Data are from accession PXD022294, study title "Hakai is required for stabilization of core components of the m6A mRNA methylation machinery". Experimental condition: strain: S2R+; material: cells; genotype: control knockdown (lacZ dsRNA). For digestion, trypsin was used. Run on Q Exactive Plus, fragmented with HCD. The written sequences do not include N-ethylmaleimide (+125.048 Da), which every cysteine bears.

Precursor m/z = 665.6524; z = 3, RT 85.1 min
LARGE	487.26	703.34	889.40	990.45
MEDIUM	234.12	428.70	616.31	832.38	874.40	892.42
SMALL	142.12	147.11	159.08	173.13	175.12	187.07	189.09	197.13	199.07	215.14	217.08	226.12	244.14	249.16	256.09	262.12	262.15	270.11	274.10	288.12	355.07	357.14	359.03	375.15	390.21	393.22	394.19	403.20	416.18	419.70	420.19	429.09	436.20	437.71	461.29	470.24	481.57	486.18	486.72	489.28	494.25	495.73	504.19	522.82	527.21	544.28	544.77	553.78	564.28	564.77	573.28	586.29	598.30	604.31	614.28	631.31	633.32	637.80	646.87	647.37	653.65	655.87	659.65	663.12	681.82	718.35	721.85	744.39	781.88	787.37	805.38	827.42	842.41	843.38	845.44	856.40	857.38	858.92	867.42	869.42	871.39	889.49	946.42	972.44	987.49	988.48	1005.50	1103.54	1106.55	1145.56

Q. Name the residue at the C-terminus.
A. Residue: arginine (R).

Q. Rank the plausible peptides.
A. NFKVDNSSLTGESEPQSR - confident, 99%

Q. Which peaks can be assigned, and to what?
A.
| m/z | ion |
|---|---|
| 487.26 | y_4 |
| 889.40 | y_8 |
| 703.34 | y_6 |
| 990.45 | y_9 |
| 832.38 | y_7 |
| 616.31 | y_5 |
| 892.42 | b_8 |
| 234.12 | a_2 |
| 874.40 | b_8-H2O |
| 244.14 | y_4 2+ |
| 1005.50 | b_9 |
| 553.78 | b_10 2+ |
| 159.08 | TG internal |
| 659.65 | precursor-H2O 3+ |
| 262.12 | b_2 |
| 437.71 | b_8-H2O 2+ |
| 288.12 | TGE internal |
| 262.15 | y_2 |
| 1103.54 | y_10 |
| 187.07 | GE internal |
| 495.73 | y_9 2+ |
| 470.24 | y_4-NH3 |
| 175.12 | y_1 |
| 972.44 | y_9-H2O |
| 573.28 | b_11-H2O 2+ |
| 486.72 | y_9-H2O 2+ |
| 871.39 | y_8-H2O |
| 215.14 | LT internal |
| 217.08 | ES internal |
| 199.07 | ES-H2O internal |
| 988.48 | b_9-NH3 |
| 390.21 | b_3 |
| 489.28 | b_4 |
| 805.38 | b_7 |
| 494.25 | b_9-H2O 2+ |
| 1106.55 | b_10 |
| 394.19 | b_7-H2O 2+ |
| 226.12 | PQ internal |
| 436.20 | y_8-H2O 2+ |
| 787.37 | b_7-H2O |
| 274.10 | GES internal |
| 604.31 | b_5 |
| 637.80 | b_12-H2O 2+ |
| 544.77 | b_10-H2O 2+ |
| 718.35 | b_6 |
| 403.20 | b_7 2+ |
| 197.13 | LT-H2O internal |
| 987.49 | b_9-H2O |
| 416.18 | VDNS internal |
| 270.11 | TGE-H2O internal |
| 461.29 | a_4 |
| 375.15 | TGES internal |
| 256.09 | GES-H2O internal |
| 1145.56 | b_11-H2O |
| 598.30 | y_5-H2O |
| 189.09 | ES-CO internal |

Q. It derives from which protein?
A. Sodium/potassium-transporting ATPase subunit alpha (Atpalpha, P13607), residues 228 to 245; the same sequence is also encoded elsewhere (other genes: 4).

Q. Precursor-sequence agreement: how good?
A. Compared with the calculated m/z (665.6520), the error amounts to +0.6 ppm.

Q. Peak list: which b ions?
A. b2, b3, b4, b5, b6, b7, b8, b9 and b10.

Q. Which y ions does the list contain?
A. y1, y2, y4, y5, y6, y7, y8, y9 and y10.